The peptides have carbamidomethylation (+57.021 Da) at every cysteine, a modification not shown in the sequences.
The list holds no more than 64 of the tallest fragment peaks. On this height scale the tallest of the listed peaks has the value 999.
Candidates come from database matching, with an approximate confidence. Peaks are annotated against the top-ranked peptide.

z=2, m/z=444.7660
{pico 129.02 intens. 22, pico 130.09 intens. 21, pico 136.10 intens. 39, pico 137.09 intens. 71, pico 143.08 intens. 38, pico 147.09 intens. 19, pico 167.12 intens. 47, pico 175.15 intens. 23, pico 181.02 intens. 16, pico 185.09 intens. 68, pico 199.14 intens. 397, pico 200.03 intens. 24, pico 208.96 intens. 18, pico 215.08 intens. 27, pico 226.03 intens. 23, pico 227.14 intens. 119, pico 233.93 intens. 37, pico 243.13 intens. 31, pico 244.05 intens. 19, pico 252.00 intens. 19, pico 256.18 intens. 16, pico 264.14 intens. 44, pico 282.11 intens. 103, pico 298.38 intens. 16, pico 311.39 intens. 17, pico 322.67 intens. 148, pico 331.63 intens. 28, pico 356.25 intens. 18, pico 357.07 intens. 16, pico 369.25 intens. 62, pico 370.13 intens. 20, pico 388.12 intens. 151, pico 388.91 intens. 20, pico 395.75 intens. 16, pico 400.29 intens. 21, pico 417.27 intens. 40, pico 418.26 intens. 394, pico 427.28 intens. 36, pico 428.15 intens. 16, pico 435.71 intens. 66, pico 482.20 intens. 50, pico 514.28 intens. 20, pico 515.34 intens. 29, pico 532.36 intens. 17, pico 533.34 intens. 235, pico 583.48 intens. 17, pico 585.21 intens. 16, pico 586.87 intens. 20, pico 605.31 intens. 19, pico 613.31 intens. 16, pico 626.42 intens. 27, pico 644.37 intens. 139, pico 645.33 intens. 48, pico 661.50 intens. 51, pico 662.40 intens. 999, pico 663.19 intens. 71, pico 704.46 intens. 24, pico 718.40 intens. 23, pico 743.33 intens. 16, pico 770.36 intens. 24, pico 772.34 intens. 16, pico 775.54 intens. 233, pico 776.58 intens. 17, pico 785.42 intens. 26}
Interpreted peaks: 167.12 is y1-H2O, 185.09 is y1, 199.14 is a2, 227.14 is b2, 264.14 is y2-H2O, 282.11 is y2, 322.67 is y5-H2O^2, 388.12 is y6^2, 400.29 is y3-H2O, 418.26 is y3, 515.34 is y4-H2O, 533.34 is y4, 644.37 is y5-H2O, 662.40 is y5, 704.46 is b6, 775.54 is y6, 776.58 is y6 iso1
Proposed peptide: LIEDK[Label:13C(6)15N(2)]PR[Label:13C(6)15N(4)], 0.99
Molecular formula: C26[13C]12H67N5[15N]6O12
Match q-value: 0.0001
Neutral mass: 887.517 Da
Order taken from the database: none

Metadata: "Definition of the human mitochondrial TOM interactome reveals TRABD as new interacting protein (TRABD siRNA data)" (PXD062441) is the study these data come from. Sample source (organism): Homo sapiens. Sample details: strain: HEK293 Flp-In T-REx; material: whole cell lysate; medium: SILAC DMEM high glucose with 10% dialyzed FBS; time: 72 h after siRNA transfection; silac mix: TRABD siRNA versus non-targeting siRNA. Digested with trypsin. The fragmentation method was HCD, and the measurements were made on Orbitrap Ascend. Expect fragment mass errors of up to 0.5 m/z.